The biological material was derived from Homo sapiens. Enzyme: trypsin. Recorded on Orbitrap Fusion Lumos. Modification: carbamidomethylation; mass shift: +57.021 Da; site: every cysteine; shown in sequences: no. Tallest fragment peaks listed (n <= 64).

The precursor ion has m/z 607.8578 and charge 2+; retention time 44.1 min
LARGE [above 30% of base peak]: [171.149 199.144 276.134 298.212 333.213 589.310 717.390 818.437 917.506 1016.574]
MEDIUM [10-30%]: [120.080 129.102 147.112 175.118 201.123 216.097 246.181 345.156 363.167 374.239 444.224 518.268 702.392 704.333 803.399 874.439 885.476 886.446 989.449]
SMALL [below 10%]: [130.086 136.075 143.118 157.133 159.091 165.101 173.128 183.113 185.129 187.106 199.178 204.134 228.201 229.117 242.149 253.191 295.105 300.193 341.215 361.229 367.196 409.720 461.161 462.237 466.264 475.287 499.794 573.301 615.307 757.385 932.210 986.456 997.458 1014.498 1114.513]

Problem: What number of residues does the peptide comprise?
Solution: 13 residues.

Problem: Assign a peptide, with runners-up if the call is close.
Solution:
  VVVVTGANTGIGK | very high, 99%

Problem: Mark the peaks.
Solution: 129.102 -> y(1)-H2O, 130.086 -> y(1)-NH3, 147.112 -> y(1), 171.149 -> a(2), 173.128 -> internal-VT-CO, 183.113 -> internal-VT-H2O, 187.106 -> y(2)-NH3, 199.144 -> b(2), 201.123 -> internal-VT, 204.134 -> y(2), 216.097 -> internal-NT, 298.212 -> b(3), 300.193 -> y(3)-NH3, 374.239 -> y(4), 409.720 -> y(9)²⁺, 475.287 -> y(5), 717.390 -> y(8), 818.437 -> y(9), 917.506 -> y(10), 1016.574 -> y(11)

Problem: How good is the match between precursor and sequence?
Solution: Referenced to the computed m/z of 607.8588, the error is -1.6 ppm.